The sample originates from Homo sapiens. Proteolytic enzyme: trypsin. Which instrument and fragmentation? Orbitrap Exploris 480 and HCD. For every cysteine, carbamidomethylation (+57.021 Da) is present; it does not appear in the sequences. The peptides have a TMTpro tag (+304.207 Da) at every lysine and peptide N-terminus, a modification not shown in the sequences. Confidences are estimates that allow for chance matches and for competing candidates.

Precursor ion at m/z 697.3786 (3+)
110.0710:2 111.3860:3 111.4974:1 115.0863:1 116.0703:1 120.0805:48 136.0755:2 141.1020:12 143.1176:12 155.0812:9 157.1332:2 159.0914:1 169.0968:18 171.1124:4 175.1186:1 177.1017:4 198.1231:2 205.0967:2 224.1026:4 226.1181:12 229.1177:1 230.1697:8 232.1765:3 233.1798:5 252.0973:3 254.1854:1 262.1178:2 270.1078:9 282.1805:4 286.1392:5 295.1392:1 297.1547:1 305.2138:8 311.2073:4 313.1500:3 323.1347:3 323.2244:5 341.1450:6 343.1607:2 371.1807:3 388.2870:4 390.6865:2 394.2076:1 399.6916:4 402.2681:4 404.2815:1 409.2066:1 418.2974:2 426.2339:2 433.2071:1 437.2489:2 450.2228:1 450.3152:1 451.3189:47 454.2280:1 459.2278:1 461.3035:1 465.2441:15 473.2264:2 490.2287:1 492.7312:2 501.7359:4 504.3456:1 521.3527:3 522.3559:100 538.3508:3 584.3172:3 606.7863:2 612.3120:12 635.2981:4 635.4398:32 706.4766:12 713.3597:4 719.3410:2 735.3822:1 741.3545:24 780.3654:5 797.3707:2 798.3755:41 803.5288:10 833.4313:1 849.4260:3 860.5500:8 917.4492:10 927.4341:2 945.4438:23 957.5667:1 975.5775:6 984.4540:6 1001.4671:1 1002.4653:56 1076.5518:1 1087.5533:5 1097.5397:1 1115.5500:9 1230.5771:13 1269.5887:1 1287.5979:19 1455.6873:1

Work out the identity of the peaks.
451.3189,y(1) +K
522.3559,y(2) +A
635.4398,y(3) +I
706.4766,y(4) +A
803.5288,y(5) +P
402.2681,y(5)++
860.5500,y(6) +G
975.5775,y(7) +D
465.2441,b(1) +C
612.3120,b(2) +F
741.3545,b(3) +E
798.3755,b(4) +G
945.4438,b(5) +F
1002.4653,b(6) +G
1115.5500,b(7) +I
1230.5771,b(8) +D
1287.5979,b(9) +G
1455.6873,b(11) +PA
504.3456,y(2)-H2O
957.5667,y(7)-H2O
780.3654,b(4)-H2O
927.4341,b(5)-H2O
984.4540,b(6)-H2O
1097.5397,b(7)-H2O
1269.5887,b(9)-H2O
437.2489,a(1)
584.3172,a(2)
713.3597,a(3)
917.4492,a(5)
1087.5533,a(7)
141.1020,int PA-CO
143.1176,int GI-CO
155.0812,int GP
169.0968,int PA
171.1124,int GI
177.1017,int GF-CO
205.0967,int GF
226.1181,int GPA
229.1177,int ID
262.1178,int GFG
270.1078,int DGP
282.1805,int PAI
286.1392,int GID
341.1450,int DGPA
343.1607,int GIDG
433.2071,int FGID
120.0805,imm. F
305.2138,intact tag

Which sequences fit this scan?
* CFEGFGIDGPAIAK	99%

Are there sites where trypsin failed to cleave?
No site was missed.

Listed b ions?
b1, b2, b3, b4, b5, b6, b7, b8, b9 and b11.